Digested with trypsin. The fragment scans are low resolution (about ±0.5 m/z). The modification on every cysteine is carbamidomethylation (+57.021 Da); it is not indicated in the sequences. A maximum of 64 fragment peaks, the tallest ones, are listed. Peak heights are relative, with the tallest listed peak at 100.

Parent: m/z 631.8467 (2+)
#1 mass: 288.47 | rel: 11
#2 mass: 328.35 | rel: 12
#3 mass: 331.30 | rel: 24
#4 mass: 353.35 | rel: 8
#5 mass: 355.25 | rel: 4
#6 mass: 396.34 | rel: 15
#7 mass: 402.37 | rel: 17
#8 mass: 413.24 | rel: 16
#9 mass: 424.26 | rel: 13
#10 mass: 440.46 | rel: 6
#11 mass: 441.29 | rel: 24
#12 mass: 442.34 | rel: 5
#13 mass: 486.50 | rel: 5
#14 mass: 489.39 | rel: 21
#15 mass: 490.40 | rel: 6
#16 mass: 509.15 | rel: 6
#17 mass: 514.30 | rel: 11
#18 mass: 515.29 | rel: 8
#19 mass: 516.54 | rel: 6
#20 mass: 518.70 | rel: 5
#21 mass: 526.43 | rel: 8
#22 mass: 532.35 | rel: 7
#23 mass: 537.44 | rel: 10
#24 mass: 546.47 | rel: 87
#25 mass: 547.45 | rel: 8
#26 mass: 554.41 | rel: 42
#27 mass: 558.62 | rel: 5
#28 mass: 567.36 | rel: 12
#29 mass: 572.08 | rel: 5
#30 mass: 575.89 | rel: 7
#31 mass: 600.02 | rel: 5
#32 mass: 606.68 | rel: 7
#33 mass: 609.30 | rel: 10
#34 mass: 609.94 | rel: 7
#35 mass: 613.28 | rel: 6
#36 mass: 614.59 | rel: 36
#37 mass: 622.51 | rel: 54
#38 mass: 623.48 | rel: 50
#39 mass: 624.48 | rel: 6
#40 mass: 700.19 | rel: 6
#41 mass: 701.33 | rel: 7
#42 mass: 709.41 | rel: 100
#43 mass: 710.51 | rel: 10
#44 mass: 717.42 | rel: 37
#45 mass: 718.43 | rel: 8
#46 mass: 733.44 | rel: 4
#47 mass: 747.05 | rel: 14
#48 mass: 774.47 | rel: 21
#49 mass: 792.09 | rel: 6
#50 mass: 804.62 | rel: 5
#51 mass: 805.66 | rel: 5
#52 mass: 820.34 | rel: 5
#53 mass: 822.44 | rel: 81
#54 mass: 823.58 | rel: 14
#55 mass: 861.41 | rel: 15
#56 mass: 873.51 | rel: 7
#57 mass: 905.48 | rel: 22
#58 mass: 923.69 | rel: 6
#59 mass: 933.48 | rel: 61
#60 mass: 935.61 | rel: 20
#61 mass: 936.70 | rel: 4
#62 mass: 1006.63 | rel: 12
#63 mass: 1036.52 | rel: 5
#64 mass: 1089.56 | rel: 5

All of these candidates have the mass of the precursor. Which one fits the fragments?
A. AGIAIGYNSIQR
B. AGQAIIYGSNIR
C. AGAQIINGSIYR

Candidate B, AGQAIIYGSNIR. b and y ions with a match: 1 for A, 16 for B and 9 for C.

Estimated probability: 99%
Assigned peaks: b4 = 328.35, y6^2 = 355.25, y3 = 402.37, a5 = 413.24, b5-NH3 = 424.26, b5 = 441.29, b5+i = 442.34, y4 = 489.39, y4+i = 490.40, a6 = 526.43, b6-NH3 = 537.44, y5 = 546.47, y5+i = 547.45, b6 = 554.41, parent-H2O^2 = 622.51, y6 = 709.41, y6+i = 710.51, b7 = 717.42, b7+i = 718.43, b8 = 774.47, y7 = 822.44, y7+i = 823.58, b9 = 861.41, y8 = 935.61, y8+i = 936.70, y9 = 1006.63